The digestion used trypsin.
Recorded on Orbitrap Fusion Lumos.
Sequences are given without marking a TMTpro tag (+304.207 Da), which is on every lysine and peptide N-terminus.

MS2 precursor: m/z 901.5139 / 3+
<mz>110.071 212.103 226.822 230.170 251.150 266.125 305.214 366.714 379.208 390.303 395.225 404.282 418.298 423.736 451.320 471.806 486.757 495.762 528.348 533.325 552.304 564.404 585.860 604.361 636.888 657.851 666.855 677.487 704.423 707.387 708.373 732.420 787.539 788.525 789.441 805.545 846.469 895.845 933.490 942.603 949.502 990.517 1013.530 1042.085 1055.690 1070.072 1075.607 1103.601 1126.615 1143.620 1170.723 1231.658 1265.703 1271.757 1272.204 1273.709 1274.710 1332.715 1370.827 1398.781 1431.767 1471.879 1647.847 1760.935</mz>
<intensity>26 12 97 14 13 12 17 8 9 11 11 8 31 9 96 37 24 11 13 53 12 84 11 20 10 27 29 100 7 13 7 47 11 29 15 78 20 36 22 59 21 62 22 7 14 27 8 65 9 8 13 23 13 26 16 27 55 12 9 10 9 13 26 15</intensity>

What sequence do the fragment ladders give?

The neutral mass of the precursor (m/z 901.5139, 3+) is 2701.520 Da.

y series | from C-terminus | start H2O + H+ (19.018):
y1 451.320: +432.302 = K(+304.21)
y2 564.404: +113.084 = L/I
y3 677.487: +113.083 = L/I
y4 805.545: +128.058 = Q
y5 942.603: +137.058 = H
y6 1055.690: +113.087 = L/I
y7 1170.723: +115.033 = D
y8 1271.757: +101.034 = T
y9 1370.827: +99.070 = V
y10 1471.879: +101.052 = T
Last y ion to whole peptide (MH+): 1230.65 = residues left unassigned

We read the b series from the N-terminus, starting from a proton (1.007):
b1 418.298: +417.291 = L/I with the terminal +304.21
b2 533.325: +115.027 = D
b3 604.361: +71.036 = A
b4 732.420: +128.059 = Q
b5 789.441: +57.021 = G
b6 846.469: +57.028 = G
b7 933.490: +87.021 = S
b8 990.517: +57.027 = G
b9 1103.601: +113.084 = L/I
b10 1231.658: +128.057 = Q
b11 1332.715: +101.057 = T
b12 1431.767: +99.052 = V
b14 1647.847: +216.080 = a gap consistent with C + L/I, or D + T, or E + S
b15 1760.935: +113.088 = L/I

Match: IDAQGGSGIQTVTDLHQLLK, calculated mass 2701.526 Da. The mass differences alone cannot distinguish L from I.

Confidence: very high
Annotated peaks:
m/z 677.487: y(3)
m/z 451.320: y(1)
m/z 564.404: y(2)
m/z 805.545: y(4)
m/z 1103.601: b(9)
m/z 990.517: b(8)
m/z 942.603: y(5)
m/z 533.325: b(2)
m/z 732.420: b(4)
m/z 471.806: y(5)(2+)
m/z 895.845: precursor-NH3(3+)
m/z 418.298: b(1)
m/z 788.525: y(4)-NH3
m/z 1070.072: b(18)(2+)
m/z 1647.847: b(14)
m/z 110.071: Imm-H
m/z 1271.757: y(8)
m/z 1231.658: b(10)
m/z 1013.530: b(17)(2+)
m/z 933.490: b(7)
m/z 949.502: b(16)(2+)
m/z 604.361: b(3)
m/z 846.469: b(6)
m/z 305.214: tag ion
m/z 789.441: b(5)
m/z 1760.935: b(15)
m/z 1055.690: y(6)
m/z 251.150: int. LH
m/z 1471.879: y(10)
m/z 1170.723: y(7)
m/z 528.348: y(6)(2+)
m/z 1332.715: b(11)
m/z 266.125: int. HQ
m/z 390.303: a(1)
m/z 585.860: y(7)(2+)
m/z 787.539: y(4)-H2O
m/z 379.208: int. LHQ
m/z 1126.615: b(19)(2+)
m/z 1370.827: y(9)
m/z 1431.767: b(12)
m/z 1075.607: a(9)
m/z 704.423: a(4)